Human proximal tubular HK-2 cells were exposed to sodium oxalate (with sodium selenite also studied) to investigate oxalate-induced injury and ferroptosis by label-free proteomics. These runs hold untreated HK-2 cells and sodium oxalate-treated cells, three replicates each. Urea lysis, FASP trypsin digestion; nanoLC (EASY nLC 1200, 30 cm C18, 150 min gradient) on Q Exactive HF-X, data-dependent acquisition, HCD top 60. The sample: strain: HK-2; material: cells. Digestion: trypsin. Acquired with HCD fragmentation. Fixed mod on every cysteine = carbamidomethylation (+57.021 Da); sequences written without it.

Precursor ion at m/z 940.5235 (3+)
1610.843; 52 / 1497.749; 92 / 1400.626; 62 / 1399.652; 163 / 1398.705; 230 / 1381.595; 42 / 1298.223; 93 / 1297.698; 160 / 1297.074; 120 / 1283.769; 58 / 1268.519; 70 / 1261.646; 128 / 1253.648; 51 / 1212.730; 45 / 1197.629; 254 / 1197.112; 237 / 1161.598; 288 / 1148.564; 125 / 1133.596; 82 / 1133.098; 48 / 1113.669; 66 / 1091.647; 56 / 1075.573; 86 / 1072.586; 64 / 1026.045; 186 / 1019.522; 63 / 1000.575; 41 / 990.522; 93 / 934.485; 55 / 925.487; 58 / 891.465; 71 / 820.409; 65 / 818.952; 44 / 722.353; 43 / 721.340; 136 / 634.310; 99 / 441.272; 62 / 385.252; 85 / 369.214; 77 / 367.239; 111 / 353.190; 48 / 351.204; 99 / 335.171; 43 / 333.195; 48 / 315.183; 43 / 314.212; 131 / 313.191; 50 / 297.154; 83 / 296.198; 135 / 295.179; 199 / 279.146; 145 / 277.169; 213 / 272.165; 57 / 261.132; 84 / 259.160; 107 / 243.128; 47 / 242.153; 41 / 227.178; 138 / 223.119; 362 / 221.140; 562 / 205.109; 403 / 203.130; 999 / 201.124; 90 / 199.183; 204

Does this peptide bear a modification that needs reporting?
No, there is none to report.

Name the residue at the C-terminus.
It is arginine (R).

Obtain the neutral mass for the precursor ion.
That works out to 2818.549 Da: (m/z − 1.00728) × 3.

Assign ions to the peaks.
634.310	y5
721.340	y6 +S
820.409	y7 +V
1019.522	y9 +QA
1148.564	y10 +E
1261.646	y11 +L
1398.705	y12 +H
1497.749	y13 +V
1610.843	y14 +L
990.522	y17++ +LQQ
1026.045	y18++ +A
1075.573	y19++ +V
1133.098	y20++ +D
1161.598	y21++ +G
1197.112	y22++ +A
1253.648	y23++ +L
227.178	b2 +LL
314.212	b3 +S
1000.575	b19++
925.487	y16-NH3++
296.198	b3-H2O
199.183	a2
242.153	internal LAG
272.165	internal SLA
313.191	internal ALQ
1133.596	y20++ 13C

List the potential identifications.
LLSLAGDVALQQLVHLEQAVSGELCR
Probability: 99%

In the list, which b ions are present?
b2, b3 and b19.